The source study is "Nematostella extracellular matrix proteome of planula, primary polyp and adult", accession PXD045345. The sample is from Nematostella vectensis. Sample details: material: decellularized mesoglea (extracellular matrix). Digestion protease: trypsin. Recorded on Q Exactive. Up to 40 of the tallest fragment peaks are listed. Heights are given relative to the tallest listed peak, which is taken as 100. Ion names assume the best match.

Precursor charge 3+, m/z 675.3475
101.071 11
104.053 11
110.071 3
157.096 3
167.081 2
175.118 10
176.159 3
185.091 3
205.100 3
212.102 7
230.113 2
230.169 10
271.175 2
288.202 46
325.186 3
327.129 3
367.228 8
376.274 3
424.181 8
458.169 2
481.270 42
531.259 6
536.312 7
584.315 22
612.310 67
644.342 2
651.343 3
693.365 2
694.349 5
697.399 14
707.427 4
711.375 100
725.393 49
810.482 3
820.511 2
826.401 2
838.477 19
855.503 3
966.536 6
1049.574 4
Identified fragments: {"175.118": "y1 +R", "288.202": "y2 +I", "711.375": "y6", "826.401": "y7 +D", "367.228": "b1 +[TMT6plex]-H", "481.270": "b2 +N", "612.310": "b3 +M", "725.393": "b4 +L", "838.477": "b5 +L", "966.536": "b6 +Q", "271.175": "y2-NH3", "693.365": "y6-H2O", "694.349": "y6-NH3", "1049.574": "b7-H2O", "584.315": "a3", "697.399": "a4", "810.482": "a5", "212.102": "internal-PN", "230.113": "internal-QT", "327.129": "internal-PND", "424.181": "internal-DPPN", "101.071": "imm. Q", "104.053": "imm. M", "110.071": "imm. H", "230.169": "intact tag"}
Rank 1: [TMT6plex]-HNMLLQTMDPPNDIR 99%
PTMs: a TMT 6/10/11-plex tag on the N-terminus | Elemental formula: C83[13C]4H143N24[15N]O26S2 | Matched intensity: 90% | Protein: FAS1 domain-containing protein (NEMVEDRAFT_v1g238669, A7RJ38) | Taxon: Nematostella vectensis | Stretches of unproven order: T7-M8, P10-D13